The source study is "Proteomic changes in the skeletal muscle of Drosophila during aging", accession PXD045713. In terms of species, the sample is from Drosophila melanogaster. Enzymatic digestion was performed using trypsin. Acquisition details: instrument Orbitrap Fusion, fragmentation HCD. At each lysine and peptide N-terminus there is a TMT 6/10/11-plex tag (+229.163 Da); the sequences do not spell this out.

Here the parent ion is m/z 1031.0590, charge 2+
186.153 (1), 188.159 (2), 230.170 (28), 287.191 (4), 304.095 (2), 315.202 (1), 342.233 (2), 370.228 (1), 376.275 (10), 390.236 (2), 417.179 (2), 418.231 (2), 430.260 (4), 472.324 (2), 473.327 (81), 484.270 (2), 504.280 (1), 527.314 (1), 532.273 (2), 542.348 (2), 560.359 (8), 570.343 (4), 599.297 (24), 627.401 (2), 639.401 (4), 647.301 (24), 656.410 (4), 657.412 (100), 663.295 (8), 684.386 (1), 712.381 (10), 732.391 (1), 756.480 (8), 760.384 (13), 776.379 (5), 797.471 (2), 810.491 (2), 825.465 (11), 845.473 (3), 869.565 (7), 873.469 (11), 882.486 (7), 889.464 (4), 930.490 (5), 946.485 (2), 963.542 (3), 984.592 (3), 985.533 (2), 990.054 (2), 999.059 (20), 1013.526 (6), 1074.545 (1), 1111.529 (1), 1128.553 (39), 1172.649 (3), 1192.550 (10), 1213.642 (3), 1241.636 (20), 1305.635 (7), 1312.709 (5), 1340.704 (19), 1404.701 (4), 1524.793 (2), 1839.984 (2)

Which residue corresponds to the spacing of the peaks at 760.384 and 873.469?
Gap: 113.085 | Match: leucine or isoleucine (L/I) | Residue mass: 113.084

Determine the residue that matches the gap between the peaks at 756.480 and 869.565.
A gap of 113.085 fits leucine or isoleucine (L/I), residue mass 113.084.

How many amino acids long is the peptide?
The peptide has 15 residues.

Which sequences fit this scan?
GMNDLLGM[Oxidation]DLVPSPK (0.99)

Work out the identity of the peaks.
y4	657.412
y2	473.327
b9-CH4SO	1128.553
tag ion	230.170
b4	647.301
p-CH4SO++	999.059
b10-CH4SO	1241.636
b11-CH4SO	1340.704
b5	760.384
b6	873.469
b9	1192.550
y1	376.275
y5	756.480
y3	560.359
y6	869.565
b10	1305.635
b8-CH4SO	1013.526
b7	930.490
b1	287.191
y4-H2O	639.401
b11	1404.701
y7	984.592
a6	845.473
b3	532.273
b2	418.231
b13-CH4SO	1524.793
a2	390.236
y3-H2O	542.348
a3	504.280
a5	732.391

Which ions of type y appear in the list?
y1, y2, y3, y4, y5, y6 and y7.

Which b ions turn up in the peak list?
b1, b2, b3, b4, b5, b6, b7, b9, b10 and b11.

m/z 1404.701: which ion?
m/z 1404.701 = b11; the first 11 residues (GMNDLLGMDLV), charge 1+.